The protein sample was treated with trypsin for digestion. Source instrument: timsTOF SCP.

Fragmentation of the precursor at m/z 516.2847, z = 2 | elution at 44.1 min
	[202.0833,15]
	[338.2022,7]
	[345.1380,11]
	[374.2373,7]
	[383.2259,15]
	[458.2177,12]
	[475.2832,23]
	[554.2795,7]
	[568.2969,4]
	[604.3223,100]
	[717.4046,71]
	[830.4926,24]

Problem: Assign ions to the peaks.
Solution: [(374.2373, "y3 +NLK"), (475.2832, "y4 +T"), (604.3223, "y5 +E"), (717.4046, "y6 +L"), (830.4926, "y7 +L"), (202.0833, "b2 +SN"), (345.1380, "internal ETN"), (458.2177, "internal LETN")]

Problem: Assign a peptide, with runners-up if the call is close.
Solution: SNLLETNLK
How sure: very strong

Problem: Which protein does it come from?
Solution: Laccase BP76 (A0A0S3AND7), residues 571 to 579.